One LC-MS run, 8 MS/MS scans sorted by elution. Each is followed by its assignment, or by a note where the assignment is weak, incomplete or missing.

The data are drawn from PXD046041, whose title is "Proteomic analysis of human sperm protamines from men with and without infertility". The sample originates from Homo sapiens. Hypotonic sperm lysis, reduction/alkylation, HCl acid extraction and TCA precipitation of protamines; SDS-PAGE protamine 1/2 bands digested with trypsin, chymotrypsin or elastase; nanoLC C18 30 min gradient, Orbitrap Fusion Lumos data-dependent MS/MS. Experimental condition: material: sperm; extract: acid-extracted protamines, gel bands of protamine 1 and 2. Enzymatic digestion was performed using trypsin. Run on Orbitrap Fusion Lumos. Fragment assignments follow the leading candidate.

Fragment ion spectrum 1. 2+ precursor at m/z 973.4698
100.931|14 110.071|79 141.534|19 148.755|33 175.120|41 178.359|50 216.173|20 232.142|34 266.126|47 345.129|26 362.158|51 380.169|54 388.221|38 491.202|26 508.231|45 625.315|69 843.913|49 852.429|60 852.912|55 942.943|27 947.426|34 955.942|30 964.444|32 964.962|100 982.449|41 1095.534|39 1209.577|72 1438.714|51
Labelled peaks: y_1 at 175.120, y_2 at 232.142, y_5 at 625.315, y_8 at 982.449, y_9 at 1095.534, y_10 at 1209.577, y_12 at 1438.714, y_14++ at 852.429, b_3 at 380.169, b_4 at 508.231, y_8-H2O at 964.444, y_14-NH3++ at 843.913, b_3-H2O at 362.158, b_4-NH3 at 491.202, prec-NH3++ at 964.962, internal QH at 266.126, imm(H) at 110.071
Match: NQHQTKNLNQDQQHGR
How sure: 99%

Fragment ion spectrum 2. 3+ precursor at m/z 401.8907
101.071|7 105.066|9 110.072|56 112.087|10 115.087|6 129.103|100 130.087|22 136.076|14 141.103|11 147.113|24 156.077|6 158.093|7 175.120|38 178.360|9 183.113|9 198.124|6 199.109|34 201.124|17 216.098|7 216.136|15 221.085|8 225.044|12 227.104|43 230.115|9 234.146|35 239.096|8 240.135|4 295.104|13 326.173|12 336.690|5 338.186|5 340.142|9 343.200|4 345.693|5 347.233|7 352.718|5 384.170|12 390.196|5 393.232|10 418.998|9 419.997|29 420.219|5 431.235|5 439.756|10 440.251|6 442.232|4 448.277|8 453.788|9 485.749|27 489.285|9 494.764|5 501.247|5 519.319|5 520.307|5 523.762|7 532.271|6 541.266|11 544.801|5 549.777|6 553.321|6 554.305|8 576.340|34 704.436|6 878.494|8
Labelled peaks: y_1 at 147.113, y_2 at 234.146, y_3 at 347.233, y_4 at 448.277, y_5 at 519.319, y_6 at 576.340, y_7 at 704.436, y_7++ at 352.718, y_9 at 878.494, y_9++ at 439.756, y_10++ at 489.285, b_2 at 227.104, b_3 at 326.173, y_1-H2O at 129.103, y_1-NH3 at 130.087, y_2-H2O at 216.136, y_9-NH3++ at 431.235, y_11-H2O++ at 544.801, b_9-H2O++ at 420.219, a_2 at 199.109, internal GAT at 230.115, internal GATI at 343.200
Match: PEVSSKGATISK
How sure: 99%

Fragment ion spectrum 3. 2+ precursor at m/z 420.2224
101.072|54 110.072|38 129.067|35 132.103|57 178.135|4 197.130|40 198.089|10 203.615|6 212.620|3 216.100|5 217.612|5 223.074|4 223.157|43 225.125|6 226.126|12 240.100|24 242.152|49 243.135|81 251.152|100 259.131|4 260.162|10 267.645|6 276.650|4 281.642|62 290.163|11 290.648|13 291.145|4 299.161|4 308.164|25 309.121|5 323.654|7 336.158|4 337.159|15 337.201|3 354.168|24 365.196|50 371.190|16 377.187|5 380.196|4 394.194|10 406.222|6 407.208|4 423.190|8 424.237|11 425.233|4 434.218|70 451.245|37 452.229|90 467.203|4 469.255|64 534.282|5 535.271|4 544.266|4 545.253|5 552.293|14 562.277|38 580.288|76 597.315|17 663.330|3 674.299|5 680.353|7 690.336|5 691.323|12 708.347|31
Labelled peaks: y_5 at 597.315, y_5++ at 299.161, b_2 at 243.135, b_3 at 380.196, y_5-NH3 at 580.288, y_5-NH3++ at 290.648, y_6-H2O at 708.347, b_2-H2O at 225.125, imm(Q) at 101.072, imm(H) at 110.072
Match: LEHQQGK
How sure: 50%

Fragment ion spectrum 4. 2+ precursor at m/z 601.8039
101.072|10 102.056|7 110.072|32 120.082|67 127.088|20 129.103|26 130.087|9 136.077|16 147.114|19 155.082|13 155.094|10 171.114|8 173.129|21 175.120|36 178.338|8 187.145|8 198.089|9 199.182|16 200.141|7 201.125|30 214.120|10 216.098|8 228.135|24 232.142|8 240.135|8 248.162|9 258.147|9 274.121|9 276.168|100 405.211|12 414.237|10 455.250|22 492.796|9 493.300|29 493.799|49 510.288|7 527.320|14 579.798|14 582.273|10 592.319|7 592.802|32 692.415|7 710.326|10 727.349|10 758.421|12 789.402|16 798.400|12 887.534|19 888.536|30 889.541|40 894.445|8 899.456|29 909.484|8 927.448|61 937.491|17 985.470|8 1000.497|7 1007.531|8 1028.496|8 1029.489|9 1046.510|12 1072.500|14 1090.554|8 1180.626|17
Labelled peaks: no assignments
Match: not identified

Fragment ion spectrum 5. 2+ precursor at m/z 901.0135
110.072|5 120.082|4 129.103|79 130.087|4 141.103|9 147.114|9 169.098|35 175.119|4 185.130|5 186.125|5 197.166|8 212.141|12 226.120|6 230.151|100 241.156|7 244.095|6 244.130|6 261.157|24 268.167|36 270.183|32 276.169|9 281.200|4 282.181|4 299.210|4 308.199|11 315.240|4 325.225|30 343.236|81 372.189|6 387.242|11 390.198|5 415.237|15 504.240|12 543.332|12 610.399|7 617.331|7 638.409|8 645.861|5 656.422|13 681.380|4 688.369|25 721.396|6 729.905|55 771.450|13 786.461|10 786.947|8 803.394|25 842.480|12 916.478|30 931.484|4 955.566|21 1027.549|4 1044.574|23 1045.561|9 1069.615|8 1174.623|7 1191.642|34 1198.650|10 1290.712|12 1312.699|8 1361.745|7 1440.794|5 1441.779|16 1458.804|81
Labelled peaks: y_1 at 147.114, y_2 at 261.157, y_3 at 390.198, y_4 at 504.240, y_5 at 617.331, y_6 at 688.369, y_7 at 803.394, y_8 at 916.478, y_9 at 1044.574, y_10 at 1191.642, y_11 at 1290.712, y_11++ at 645.861, y_12 at 1361.745, y_12++ at 681.380, y_13 at 1458.804, y_13++ at 729.905, b_2 at 230.151, b_3 at 343.236, b_6 at 610.399, y_1-H2O at 129.103, y_1-NH3 at 130.087, y_2-NH3 at 244.130, y_3-H2O at 372.189, y_9-NH3 at 1027.549, y_10-NH3 at 1174.623, y_13-H2O at 1440.794, y_13-NH3 at 1441.779, y_13-NH3++ at 721.396, b_2-H2O at 212.141, b_3-H2O at 325.225, a_3 at 315.240, internal PA-CO at 141.103, internal PA at 169.098, internal AL at 185.130, internal NE at 244.095, internal PAV at 268.167, internal IPA at 282.181, internal PAVF at 415.237, internal PAVFK at 543.332, imm(F) at 120.082
Match: TKIPAVFKIDALNENK
How sure: 99%

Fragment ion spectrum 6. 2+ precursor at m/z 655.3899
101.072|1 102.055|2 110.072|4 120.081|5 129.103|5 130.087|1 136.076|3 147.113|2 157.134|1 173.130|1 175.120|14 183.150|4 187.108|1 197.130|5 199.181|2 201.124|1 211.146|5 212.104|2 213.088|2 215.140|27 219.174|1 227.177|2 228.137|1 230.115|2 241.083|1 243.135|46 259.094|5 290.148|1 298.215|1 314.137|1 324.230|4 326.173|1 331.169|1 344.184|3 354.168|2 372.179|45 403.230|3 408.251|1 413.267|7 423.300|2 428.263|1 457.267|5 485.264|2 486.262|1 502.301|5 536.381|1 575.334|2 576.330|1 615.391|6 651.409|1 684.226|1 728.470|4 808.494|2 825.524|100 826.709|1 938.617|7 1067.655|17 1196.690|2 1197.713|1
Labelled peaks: y_1 at 175.120, y_2 at 290.148, y_3 at 403.230, y_4 at 502.301, y_5 at 615.391, y_6 at 728.470, y_7 at 825.524, y_7++ at 413.267, y_8 at 938.617, y_9 at 1067.655, y_10 at 1196.690, b_2 at 243.135, b_3 at 372.179, b_4 at 485.264, b_7 at 808.494, b_3-H2O at 354.168, a_2 at 215.140, a_3 at 344.184, a_4 at 457.267, internal IP-CO at 183.150, internal LL-CO at 199.181, internal IP at 211.146, internal LL at 227.177, internal EE-H2O at 241.083, internal EE at 259.094, internal IPL at 324.230, internal PLLV at 423.300, internal PLLVL at 536.381, internal PLLVLD at 651.409, imm(E) at 102.055
Match: LEEIPLLVLDR
How sure: 99%

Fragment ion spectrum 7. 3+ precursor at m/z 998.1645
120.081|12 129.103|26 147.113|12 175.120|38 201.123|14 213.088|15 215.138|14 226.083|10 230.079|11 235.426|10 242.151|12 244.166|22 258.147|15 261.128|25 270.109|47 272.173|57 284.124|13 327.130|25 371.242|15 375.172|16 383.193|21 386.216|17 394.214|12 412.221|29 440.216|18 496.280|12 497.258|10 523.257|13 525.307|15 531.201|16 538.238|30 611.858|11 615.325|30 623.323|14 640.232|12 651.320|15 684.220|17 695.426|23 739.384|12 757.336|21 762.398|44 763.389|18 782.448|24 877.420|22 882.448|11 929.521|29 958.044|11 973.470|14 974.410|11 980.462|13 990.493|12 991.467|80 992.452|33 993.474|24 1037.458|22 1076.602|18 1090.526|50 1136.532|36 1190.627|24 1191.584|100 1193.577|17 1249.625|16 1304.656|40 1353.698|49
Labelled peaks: y_1 at 175.120, y_2 at 272.173, y_3 at 386.216, y_5 at 615.325, y_6 at 762.398, y_7 at 877.420, y_8 at 991.467, y_9 at 1090.526, y_10 at 1191.584, y_11 at 1304.656, b_2 at 261.128, b_3 at 375.172, b_4 at 538.238, b_5 at 651.320, b_8 at 1037.458, b_9 at 1136.532, b_10 at 1249.625, b_8-CH4SO at 973.470, a_5 at 623.323, internal TV at 201.123, internal PD at 213.088, internal ND at 230.079, internal GPD at 270.109, internal GPDG at 327.130, internal IGPD at 383.193, internal PDGLI at 496.280, imm(F) at 120.081
Match: M[Oxidation]LNYIEQEVIGPDGLITVNDFTQNPR
How sure: 99%

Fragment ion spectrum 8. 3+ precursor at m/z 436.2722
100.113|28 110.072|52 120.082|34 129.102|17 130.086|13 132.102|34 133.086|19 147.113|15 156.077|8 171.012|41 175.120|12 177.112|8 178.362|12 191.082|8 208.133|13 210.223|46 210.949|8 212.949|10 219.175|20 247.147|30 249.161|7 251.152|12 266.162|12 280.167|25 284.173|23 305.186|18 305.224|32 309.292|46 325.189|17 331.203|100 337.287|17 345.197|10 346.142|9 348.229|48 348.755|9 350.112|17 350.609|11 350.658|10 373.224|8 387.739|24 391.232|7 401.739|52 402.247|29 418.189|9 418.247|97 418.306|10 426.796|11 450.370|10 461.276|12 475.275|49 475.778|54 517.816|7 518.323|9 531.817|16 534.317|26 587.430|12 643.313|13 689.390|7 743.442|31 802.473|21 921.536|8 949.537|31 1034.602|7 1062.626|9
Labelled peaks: y_1 at 132.102, b_2 at 251.152, b_6 at 689.390, b_6++ at 345.197, b_7 at 802.473, b_7++ at 401.739, b_8 at 949.537, b_8++ at 475.275, b_9 at 1062.626, b_9++ at 531.817, imm(H) at 110.072, imm(F) at 120.082, b_8++ isotope at 475.778
Match: HLRQPGIFLIL
How sure: 99%